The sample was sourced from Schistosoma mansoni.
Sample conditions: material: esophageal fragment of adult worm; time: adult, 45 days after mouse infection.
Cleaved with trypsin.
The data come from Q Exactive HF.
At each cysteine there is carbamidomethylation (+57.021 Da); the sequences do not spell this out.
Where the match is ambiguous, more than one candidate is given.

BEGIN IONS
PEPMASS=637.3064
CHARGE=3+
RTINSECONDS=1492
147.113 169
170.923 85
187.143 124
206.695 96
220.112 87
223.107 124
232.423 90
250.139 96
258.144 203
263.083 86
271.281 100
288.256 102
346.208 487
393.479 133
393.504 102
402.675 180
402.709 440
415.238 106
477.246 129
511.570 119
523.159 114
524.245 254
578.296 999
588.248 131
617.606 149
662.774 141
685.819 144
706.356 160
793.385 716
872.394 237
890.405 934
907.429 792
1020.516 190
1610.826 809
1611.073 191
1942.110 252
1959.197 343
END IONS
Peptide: M[Oxidation]NNKPSTTLNSQTMAQK
Probability correct: 99%
Mods: oxidation on M1
Elemental formula: C76H132N24O29S2
Monoisotopic mass: 1908.9033 Da
Precursor error: -3.1 ppm
Explained intensity: 52%
Backbone bonds with an ion: 8 of 16
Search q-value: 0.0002
Precursor neutral mass: 1908.897 Da
Explained peaks:
m/z 147.113: y1
m/z 258.144: y2-NH3
m/z 346.208: y3
m/z 477.246: y4
m/z 578.296: y5
m/z 706.356: y6
m/z 793.385: y7
m/z 872.394: b8-H2O
m/z 890.405: b8
m/z 907.429: y8
m/z 1020.516: y9